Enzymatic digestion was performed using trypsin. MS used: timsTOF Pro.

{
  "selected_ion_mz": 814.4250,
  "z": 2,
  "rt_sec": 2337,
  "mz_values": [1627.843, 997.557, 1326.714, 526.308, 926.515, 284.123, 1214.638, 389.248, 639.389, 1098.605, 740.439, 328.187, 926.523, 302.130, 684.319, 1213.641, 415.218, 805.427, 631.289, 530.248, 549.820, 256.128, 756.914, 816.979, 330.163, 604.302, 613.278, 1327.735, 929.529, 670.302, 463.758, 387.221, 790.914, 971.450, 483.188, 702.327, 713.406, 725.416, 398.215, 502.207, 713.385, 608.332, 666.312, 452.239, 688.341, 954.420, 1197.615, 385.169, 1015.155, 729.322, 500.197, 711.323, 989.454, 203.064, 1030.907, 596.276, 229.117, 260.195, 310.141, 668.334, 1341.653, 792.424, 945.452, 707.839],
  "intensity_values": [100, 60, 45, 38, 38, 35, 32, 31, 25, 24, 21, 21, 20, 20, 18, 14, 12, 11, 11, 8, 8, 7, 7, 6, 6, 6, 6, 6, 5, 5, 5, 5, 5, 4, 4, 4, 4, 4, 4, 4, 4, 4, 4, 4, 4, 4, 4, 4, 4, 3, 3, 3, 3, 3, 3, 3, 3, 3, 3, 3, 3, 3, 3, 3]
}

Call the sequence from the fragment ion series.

Taking the precursor at m/z 814.4250 with its charge of 2+, we get a neutral mass of 1626.835 Da.

Start at 19.018 (water plus a proton) and follow the y series from the C-terminus:
y 389.248: +370.230 = an open gap
y 526.308: +137.060 = H
y 639.389: +113.081 = L/I
y 740.439: +101.050 = T
y 926.523: +186.084 = W
y 997.557: +71.034 = A
y 1098.605: +101.048 = T
y 1213.641: +115.036 = D
y 1326.714: +113.073 = L/I
Interval from the last y ion to the full peptide (MH+): 301.13 = an open gap

Reading the b ions from the N-terminus, with a proton (1.007) as the start:
b2 203.064: +202.057 = a gap that could be D + S
b3 302.130: +99.066 = V
b4 415.218: +113.088 = L/I
b5 530.248: +115.030 = D
b6 631.289: +101.041 = T
b7 702.327: +71.038 = A
b9 989.454: +287.127 = a gap that could be M + R, or T + W

So far the sequence reads <202.057>VLDTAWTLH<370.230>, with masses in place of the unread parts. Each L may be isoleucine.

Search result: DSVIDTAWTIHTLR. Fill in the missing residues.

202.057: DS, 202.059 by calculation
370.230: TLR, 370.233 by calculation
The whole peptide comes to 1626.837 Da, against 1626.835 measured.

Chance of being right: 0.99
Peaks accounted for:
- 1627.84: precursor+
- 997.56: y8+
- 1326.71: y11+
- 526.31: y4+
- 284.12: b3-H2O+
- 389.25: y3+
- 639.39: y5+
- 1098.61: y9+
- 740.44: y6+
- 328.19: internal VID
- 926.52: y7+
- 302.13: b3+
- 684.32: b7-H2O+
- 1213.64: y10+
- 415.22: b4+
- 805.43: precursor-H2O++
- 631.29: b6+
- 530.25: b5+
- 756.91: y13++
- 330.16: internal IDT
- 613.28: b6-H2O+
- 463.76: y7++
- 387.22: a4+
- 971.45: b9-H2O+
- 702.33: b7+
- 713.41: y12++
- 989.45: b9+
- 203.06: b2+
- 229.12: internal ID